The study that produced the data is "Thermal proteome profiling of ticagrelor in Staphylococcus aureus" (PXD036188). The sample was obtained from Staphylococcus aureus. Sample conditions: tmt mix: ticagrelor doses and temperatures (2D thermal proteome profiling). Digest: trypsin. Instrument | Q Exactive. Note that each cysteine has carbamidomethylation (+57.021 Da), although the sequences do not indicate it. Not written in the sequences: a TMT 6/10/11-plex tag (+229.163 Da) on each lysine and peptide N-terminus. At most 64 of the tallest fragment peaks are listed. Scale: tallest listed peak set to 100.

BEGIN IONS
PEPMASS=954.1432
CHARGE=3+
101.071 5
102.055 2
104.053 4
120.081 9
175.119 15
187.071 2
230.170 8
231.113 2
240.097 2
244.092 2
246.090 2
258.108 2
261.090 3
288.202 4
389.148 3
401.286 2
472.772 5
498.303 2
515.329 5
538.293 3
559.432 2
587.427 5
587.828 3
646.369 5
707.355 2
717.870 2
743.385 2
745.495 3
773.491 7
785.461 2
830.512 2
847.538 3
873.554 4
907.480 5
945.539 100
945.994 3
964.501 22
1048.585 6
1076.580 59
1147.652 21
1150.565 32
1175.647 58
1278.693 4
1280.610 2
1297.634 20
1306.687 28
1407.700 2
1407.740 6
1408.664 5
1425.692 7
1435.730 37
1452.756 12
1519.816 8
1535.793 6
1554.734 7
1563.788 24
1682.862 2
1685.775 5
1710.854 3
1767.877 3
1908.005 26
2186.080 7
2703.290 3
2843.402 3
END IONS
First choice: KGEGDMVMEQFGEGFNMNIIR (99%)
Monoisotopic mass: 2859.4123 Da | Mass error: -1.6 ppm | Explained intensity: 87% | Bonds covered: 18 of 20 | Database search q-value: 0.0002 | Protein: GMP synthase [glutamine-hydrolyzing] (guaA, P64296) | Organism: Staphylococcus aureus | Measured neutral mass: 2859.408 Da | Order taken from the database: G2-E3, F15-N16
Fragment ions: 101.071 imm(Q); 102.055 imm(E); 104.053 imm(M); 120.081 imm(F); 175.119 y(1); 187.071 GE internal; 230.170 whole tag; 231.113 MV internal; 240.097 EQ-18 internal; 244.092 GEG internal; 246.090 NM internal; 258.108 EQ internal; 261.090 ME internal; 288.202 y(2); 389.148 MEQ internal; 401.286 y(3); 498.303 y(4)-17; 515.329 y(4); 559.432 a(1); 587.427 b(1); 646.369 y(5); 743.385 y(6)-17; 745.495 a(3); 773.491 b(3); 830.512 b(4); 907.480 y(7); 945.539 b(5); 964.501 y(8); 1048.585 a(6); 1076.580 b(6); 1147.652 a(7); 1150.565 y(10); 1175.647 b(7); 1278.693 a(8); 1280.610 y(11)-17; 1297.634 y(11); 1306.687 b(8); 1407.740 a(9); 1408.664 y(12)-17; 1425.692 y(12); 1435.730 b(9); 1535.793 a(10); 1554.734 y(13); 1563.788 b(10); 1682.862 a(11); 1685.775 y(14); 1710.854 b(11); 1767.877 b(12)